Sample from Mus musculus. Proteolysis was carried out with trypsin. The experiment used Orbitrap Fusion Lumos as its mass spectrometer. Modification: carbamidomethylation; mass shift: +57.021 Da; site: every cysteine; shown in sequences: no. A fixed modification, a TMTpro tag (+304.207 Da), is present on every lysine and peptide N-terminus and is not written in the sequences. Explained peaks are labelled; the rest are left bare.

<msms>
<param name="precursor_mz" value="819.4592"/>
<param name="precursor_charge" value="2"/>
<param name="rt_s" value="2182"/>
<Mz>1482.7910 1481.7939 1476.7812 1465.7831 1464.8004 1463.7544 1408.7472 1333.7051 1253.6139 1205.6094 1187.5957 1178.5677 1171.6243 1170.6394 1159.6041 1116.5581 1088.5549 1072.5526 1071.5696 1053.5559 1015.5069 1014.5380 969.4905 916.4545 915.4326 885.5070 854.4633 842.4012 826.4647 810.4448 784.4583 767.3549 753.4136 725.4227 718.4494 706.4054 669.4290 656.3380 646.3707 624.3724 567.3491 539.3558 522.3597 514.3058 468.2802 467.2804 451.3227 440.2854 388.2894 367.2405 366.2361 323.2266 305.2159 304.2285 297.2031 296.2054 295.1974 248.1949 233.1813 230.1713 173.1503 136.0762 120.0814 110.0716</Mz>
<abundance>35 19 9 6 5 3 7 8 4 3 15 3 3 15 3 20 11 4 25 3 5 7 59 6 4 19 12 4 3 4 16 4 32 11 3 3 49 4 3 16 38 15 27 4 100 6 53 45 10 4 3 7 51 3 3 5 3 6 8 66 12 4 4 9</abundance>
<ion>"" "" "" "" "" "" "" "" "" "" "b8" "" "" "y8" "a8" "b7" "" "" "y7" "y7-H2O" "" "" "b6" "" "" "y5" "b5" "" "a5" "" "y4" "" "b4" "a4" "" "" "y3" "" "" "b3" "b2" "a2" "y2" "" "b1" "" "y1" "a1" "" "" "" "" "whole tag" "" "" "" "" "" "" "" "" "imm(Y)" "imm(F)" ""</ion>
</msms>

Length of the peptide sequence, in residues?
9 residues.

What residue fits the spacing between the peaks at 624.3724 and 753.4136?
The residue mass of glutamate (E) is 129.0426, which matches the gap of 129.0412.

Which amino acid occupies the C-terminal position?
Lysine, K.

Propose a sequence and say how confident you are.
{"YVGETDFAK": 0.99}